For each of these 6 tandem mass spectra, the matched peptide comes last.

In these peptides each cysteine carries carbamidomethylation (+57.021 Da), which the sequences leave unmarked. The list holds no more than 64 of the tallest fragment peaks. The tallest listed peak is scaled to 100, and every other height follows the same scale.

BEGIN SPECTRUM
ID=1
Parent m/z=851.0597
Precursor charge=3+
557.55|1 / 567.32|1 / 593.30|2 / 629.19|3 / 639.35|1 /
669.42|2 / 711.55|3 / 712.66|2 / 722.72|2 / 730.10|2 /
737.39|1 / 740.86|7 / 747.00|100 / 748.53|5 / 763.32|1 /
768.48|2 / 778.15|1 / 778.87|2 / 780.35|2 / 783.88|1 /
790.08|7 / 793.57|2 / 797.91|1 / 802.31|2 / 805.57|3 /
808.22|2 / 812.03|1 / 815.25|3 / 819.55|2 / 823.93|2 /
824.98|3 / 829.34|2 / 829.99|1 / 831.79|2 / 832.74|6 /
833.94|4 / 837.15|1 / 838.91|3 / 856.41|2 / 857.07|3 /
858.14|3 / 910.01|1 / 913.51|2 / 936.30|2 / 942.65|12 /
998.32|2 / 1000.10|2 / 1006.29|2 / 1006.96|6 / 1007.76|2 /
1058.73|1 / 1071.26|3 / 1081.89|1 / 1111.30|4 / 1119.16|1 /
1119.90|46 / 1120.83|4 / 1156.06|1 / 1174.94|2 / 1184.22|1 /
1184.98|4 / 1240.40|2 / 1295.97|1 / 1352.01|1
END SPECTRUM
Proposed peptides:
* ALEPEEGNPQTEAQENGPEREAR, 0.90
Molecular formula: C103H163N33O43
Theoretical neutral mass: 2550.1583 Da
Precursor mass error: -0.4 ppm
Observed mass: 2550.157 Da
Residues the ladder does not order: A1-E3, E5-P9, Q10-R23
Assigned peaks:
747.00	y_20(3+)
1119.90	y_20(2+)
1071.26	y_19(2+)
808.22	y_14(2+)

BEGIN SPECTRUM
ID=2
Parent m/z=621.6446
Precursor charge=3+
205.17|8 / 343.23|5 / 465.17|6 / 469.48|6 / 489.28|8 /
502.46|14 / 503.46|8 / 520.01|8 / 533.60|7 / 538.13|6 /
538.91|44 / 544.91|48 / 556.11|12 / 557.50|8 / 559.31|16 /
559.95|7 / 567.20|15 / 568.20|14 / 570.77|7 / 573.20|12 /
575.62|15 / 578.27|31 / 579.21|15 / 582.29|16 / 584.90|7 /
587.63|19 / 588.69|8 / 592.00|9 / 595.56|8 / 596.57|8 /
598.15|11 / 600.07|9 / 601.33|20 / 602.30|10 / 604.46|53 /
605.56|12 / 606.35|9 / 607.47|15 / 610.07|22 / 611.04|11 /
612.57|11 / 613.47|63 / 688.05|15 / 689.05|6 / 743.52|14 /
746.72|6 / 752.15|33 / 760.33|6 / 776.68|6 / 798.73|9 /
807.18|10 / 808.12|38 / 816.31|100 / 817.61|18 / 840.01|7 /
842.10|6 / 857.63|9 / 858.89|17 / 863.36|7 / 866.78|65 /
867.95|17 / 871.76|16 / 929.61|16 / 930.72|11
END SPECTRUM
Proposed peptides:
* MTQQQENPKFLSHFK, 0.98
Molecular formula: C83H127N23O24S
Theoretical neutral mass: 1861.9145 Da
Precursor mass error: -1.4 ppm
Observed mass: 1861.912 Da
Residues the ladder does not order: Q5-E6, P8-F14
Assigned peaks:
816.31	y_13(2+)
866.78	y_14(2+)
752.15	y_12(2+)
578.27	y_14(3+)
858.89	b_14(2+)
559.31	y_9(2+)
688.05	y_11(2+)
502.46	y_8(2+)
573.20	b_14(3+)
857.63	y_14-H2O(2+)
489.28	b_4
205.17	a_2
760.33	y_6-H2O
343.23	b_3-H2O

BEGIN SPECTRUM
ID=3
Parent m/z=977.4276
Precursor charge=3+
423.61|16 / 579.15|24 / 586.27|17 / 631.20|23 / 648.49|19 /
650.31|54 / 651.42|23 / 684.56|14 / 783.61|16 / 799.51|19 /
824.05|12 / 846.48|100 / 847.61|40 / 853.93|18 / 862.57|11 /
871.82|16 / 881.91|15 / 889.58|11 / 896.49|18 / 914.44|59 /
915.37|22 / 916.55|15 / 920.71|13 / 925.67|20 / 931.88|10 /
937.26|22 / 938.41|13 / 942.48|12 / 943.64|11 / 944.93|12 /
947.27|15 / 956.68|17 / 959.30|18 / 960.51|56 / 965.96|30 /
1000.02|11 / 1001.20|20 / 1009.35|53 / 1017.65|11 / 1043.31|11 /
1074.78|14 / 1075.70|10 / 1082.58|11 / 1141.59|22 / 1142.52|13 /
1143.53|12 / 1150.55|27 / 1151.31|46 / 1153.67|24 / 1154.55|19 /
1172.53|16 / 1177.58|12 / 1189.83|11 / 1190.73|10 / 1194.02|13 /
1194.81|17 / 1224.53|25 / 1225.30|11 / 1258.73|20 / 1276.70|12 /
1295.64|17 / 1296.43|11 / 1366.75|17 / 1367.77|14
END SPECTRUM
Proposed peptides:
* VEGEESPADPAAAAASSNSDGGNPVAM[Oxidation]QER, 0.99
Molecular formula: C116H184N36O51S
Theoretical neutral mass: 2929.2632 Da
Precursor mass error: -0.8 ppm
Observed mass: 2929.261 Da
Residues the ladder does not order: V1-E4, P7-A8, P10-A11, S16-N18, D20-G21, P24-V25, M27-R30
Assigned peaks:
846.48	y_7
914.44	b_9
960.51	y_8
650.31	y_5
1009.35	y_21(2+)
847.61	y_7 isotope
1150.55	y_24(2+)
1224.53	b_13
579.15	y_4
1153.67	b_12
651.42	y_5 isotope
631.20	b_6
915.37	b_9 isotope
1258.73	y_26(2+)
799.51	b_8
1154.55	b_12 isotope
853.93	y_17(2+)
896.49	b_9-H2O
1295.64	b_14
1366.75	b_15
1172.53	y_11-NH3
871.82	b_19(2+)
1367.77	b_15 isotope
1194.02	y_25(2+)
942.48	y_8-H2O
1276.70	y_12
889.58	y_18(2+)
1017.65	y_9
862.57	b_19-H2O(2+)
1082.58	b_11
1043.31	b_23(2+)

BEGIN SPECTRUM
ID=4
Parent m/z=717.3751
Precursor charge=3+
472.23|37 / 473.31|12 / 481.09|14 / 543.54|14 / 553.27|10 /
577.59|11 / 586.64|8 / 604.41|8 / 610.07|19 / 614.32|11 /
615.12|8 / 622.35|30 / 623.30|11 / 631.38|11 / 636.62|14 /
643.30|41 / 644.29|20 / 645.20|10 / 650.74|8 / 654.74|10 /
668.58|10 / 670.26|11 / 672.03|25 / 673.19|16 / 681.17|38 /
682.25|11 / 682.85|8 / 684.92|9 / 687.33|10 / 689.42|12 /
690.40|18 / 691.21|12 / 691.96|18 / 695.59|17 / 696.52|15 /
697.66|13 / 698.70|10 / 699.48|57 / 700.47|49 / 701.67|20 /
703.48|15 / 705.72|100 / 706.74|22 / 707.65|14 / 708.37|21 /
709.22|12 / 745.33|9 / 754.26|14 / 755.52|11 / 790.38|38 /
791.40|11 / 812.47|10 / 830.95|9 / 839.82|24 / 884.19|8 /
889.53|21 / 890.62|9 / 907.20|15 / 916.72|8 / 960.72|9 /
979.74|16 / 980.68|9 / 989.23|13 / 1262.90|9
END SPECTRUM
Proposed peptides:
* STVTKVTADVTSAVM[Oxidation]GNPVTR, 0.90
Molecular formula: C89H156N26O33S
Theoretical neutral mass: 2149.1049 Da
Precursor mass error: -0.7 ppm
Observed mass: 2149.103 Da
Residues the ladder does not order: S1-A13, G16-N17, P18-R21
Assigned peaks:
699.48	b_7-H2O
643.30	y_6
681.17	b_14(2+)
790.38	y_7
472.23	y_4
839.82	b_17(2+)
889.53	y_8
644.29	y_6 isotope
473.31	y_4 isotope
791.40	y_7 isotope
631.38	b_13(2+)
890.62	y_8 isotope
586.64	b_12-H2O(2+)

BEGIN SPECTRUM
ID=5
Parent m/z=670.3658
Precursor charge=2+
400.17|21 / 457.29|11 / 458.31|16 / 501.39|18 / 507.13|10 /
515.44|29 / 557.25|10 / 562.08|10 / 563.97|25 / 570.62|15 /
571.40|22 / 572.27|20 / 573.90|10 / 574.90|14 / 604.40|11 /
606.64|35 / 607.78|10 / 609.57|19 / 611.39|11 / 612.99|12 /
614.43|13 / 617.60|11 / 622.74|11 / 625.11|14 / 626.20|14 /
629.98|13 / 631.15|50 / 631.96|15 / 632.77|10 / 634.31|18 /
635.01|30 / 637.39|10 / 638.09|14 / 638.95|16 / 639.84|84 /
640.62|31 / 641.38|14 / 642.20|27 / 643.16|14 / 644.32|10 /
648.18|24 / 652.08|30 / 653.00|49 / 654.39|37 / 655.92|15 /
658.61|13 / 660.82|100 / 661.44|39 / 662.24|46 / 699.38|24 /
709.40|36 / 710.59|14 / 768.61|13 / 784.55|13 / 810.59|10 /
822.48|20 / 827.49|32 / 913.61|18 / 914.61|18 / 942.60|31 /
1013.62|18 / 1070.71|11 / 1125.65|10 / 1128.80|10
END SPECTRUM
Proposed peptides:
* KACSAIHAVNLR, 0.95
Molecular formula: C56H98N20O16S
Theoretical neutral mass: 1338.7190 Da
Precursor mass error: -1.5 ppm
Observed mass: 1338.717 Da
Residues the ladder does not order: A2-A5, H7-A8, V9-R12
Assigned peaks:
631.15	b_6
662.24	precursor-NH3(2+)
661.44	precursor-H2O(2+)
709.40	y_6
606.64	y_11(2+)
822.48	y_7
501.39	y_4
631.96	b_6 isotope
710.59	y_6 isotope

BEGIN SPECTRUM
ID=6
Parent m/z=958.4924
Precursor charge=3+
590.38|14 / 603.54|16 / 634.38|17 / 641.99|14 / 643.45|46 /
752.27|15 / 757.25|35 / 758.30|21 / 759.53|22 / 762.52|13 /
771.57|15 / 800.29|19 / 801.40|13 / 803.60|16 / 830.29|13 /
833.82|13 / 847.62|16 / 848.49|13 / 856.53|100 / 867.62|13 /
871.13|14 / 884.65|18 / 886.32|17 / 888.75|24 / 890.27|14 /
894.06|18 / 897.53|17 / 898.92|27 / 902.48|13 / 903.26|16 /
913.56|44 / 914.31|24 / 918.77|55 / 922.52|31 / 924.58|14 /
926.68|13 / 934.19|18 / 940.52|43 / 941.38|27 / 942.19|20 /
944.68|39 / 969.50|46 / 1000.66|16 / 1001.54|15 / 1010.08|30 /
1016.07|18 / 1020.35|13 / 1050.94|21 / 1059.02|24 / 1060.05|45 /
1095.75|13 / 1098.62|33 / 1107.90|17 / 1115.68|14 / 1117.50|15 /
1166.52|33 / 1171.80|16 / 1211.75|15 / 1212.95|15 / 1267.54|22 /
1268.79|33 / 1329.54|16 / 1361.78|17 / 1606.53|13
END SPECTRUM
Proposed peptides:
* DRSSGTASSVAFTPLQGLEIVNPQAAEK, 0.90
Molecular formula: C123H201N35O44
Theoretical neutral mass: 2872.4567 Da
Precursor mass error: -0.5 ppm
Observed mass: 2872.455 Da
Residues the ladder does not order: D1-S8, S9-F12, P14-Q16, P23-K28
Assigned peaks:
856.53	y_8
969.50	y_9
643.45	y_6
757.25	y_7
1098.62	y_10
1268.79	y_12
1166.52	b_12
888.75	b_18(2+)
1059.02	b_21(2+)
1267.54	b_13
758.30	y_7 isotope
634.38	b_13(2+)
803.60	b_16(2+)
1000.66	b_20-H2O(2+)
1211.75	y_11
762.52	b_8

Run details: The sample was prepared from Mus musculus. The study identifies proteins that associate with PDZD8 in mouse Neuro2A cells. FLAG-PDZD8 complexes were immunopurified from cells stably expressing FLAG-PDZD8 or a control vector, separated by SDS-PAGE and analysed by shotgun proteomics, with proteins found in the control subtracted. The enzyme used for digestion was trypsin. Spectra from LTQ Orbitrap. Fragment tolerance: 0.5 m/z.